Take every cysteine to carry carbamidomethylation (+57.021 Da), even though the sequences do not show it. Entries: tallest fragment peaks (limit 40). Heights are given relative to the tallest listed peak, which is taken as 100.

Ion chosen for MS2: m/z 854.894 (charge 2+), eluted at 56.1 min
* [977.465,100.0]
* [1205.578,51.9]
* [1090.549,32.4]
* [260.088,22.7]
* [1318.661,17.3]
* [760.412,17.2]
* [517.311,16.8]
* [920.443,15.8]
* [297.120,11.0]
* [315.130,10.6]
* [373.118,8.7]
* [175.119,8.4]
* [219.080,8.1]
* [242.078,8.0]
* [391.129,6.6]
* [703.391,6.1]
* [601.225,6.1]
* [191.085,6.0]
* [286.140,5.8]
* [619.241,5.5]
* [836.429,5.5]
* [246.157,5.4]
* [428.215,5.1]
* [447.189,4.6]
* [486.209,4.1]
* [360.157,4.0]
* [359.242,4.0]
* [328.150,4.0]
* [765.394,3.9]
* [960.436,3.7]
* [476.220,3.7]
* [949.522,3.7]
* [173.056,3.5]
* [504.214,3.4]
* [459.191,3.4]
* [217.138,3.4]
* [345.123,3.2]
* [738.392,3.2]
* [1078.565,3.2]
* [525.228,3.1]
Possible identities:
- GDSMLDIGCGWGTLAR, probability 0.99
PTMs: only the fixed ones
Theoretical neutral mass: 1707.7709 Da
Intensity explained: 85%
Cleavages seen: 13 of 15
Source protein: Sphingolipid C9-methyltransferase 2 (MT2, I1RNL0)
Location: 259-274
Observed mass: 1707.773 Da
Matched peaks:
173.056,b2
175.119,y1
191.085,int SM-CO
219.080,int SM
242.078,b3-H2O
246.157,y2
260.088,b3
286.140,int DIG
359.242,y3
360.157,int MLD
373.118,b4-H2O
391.129,b4
447.189,int DSML
476.220,a5
504.214,b5
517.311,y5
601.225,b6-H2O
619.241,b6
703.391,y6
760.412,y7
920.443,y8
960.436,y9-NH3
977.465,y9
1090.549,y10
1205.578,y11
1318.661,y12

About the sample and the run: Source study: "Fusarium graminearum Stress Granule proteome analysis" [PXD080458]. The biological source of the sample is Fusarium graminearum. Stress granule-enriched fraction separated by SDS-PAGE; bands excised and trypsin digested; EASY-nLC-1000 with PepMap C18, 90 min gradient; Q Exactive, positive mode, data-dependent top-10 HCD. Digest: trypsin. Source instrument: Q Exactive.